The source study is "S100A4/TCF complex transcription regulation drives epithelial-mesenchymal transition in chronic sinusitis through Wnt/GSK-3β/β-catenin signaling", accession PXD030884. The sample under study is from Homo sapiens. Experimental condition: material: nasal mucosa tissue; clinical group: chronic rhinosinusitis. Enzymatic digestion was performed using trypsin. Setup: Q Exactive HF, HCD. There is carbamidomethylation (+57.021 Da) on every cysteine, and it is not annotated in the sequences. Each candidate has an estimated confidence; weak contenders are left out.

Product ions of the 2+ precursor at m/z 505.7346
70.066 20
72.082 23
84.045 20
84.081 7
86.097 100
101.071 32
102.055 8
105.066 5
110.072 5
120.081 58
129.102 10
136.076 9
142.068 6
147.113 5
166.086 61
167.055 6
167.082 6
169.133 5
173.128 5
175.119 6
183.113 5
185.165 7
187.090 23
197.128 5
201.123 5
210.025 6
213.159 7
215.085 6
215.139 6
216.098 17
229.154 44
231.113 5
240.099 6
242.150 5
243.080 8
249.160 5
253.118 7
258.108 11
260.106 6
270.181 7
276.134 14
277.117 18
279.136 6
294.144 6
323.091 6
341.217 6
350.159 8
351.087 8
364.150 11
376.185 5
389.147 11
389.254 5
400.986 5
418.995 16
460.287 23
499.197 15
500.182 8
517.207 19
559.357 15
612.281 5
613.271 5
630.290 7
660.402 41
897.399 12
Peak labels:
y1	166.086
y2	294.144
b2	260.106
b3	389.147
b4	517.207
b5	630.290
y2-H2O	276.134
y2-NH3	277.117
y3-NH3	364.150
b2-NH3	243.080
b4-H2O	499.197
b4-NH3	500.182
b5-H2O	612.281
a1	101.071
int(IS-CO)	173.128
int(IS-H2O)	183.113
int(IS)	201.123
int(SQ)	216.098
int(EQ-H2O)	240.099
int(QI)	242.150
int(EQ)	258.108
Imm-E-H2O	84.045
Imm-L/I	86.097
Imm-E	102.055
Imm-F	120.081
First choice: QMEQISQF - very strong, 99%
PTMs: none | Explained intensity: 53% | Bond coverage: 6 of 7 | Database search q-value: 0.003 | Precursor neutral mass: 1009.455 Da | Specificity: one end was not made by the enzyme